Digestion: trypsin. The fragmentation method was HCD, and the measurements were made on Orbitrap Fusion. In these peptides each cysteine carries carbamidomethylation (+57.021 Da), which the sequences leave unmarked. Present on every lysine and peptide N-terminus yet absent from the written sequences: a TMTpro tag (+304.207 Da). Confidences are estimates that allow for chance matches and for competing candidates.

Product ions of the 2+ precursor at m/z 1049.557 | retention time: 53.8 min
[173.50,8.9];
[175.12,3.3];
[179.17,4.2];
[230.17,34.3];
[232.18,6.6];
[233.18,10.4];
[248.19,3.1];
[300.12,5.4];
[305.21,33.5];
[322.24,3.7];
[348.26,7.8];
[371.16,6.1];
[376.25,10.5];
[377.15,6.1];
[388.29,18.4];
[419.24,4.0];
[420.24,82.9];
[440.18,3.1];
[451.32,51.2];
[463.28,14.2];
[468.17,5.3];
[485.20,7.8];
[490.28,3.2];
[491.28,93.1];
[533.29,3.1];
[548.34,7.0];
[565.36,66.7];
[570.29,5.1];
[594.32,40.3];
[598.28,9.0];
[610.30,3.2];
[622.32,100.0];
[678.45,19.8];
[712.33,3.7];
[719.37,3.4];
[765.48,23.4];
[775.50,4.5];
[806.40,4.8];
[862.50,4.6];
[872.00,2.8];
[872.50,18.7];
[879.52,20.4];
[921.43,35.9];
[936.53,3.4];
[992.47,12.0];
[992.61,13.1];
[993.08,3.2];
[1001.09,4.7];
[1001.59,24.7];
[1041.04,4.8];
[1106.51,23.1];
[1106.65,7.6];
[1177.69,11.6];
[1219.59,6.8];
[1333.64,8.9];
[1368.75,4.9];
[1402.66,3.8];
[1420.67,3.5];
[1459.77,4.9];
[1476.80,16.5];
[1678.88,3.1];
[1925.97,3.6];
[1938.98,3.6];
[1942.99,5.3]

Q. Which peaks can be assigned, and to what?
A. 451.32 y1 +K, 565.36 y2 +N, 678.45 y3 +I, 765.48 y4 +S, 879.52 y5 +N, 992.61 y6 +L, 1106.65 y7 +N, 1177.69 y8 +A, 1476.80 y11 +PSD, 1678.88 y13 +AM, 420.24 b1 +D, 491.28 b2 +A, 622.32 b3 +M, 719.37 b4 +P, 806.40 b5 +S, 921.43 b6 +D, 992.47 b7 +A, 1106.51 b8 +N, 1219.59 b9 +L, 1333.64 b10 +N, 1420.67 b11 +S, 548.34 y2-NH3, 862.50 y5-NH3, 1459.77 y11-NH3, 1402.66 b11-H2O, 463.28 a2, 594.32 a3, 1041.04 p-NH3^2, 300.12 internal PSD, 371.16 internal PSDA, 485.20 internal PSDAN, 598.28 internal PSDANL, 305.21 tag ion

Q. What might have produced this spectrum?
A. DAMPSDANLNSINK
Certainty: 0.99

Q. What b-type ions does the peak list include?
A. b1, b2, b3, b4, b5, b6, b7, b8, b9, b10 and b11.

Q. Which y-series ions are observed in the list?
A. y1, y2, y3, y4, y5, y6, y7, y8, y11 and y13.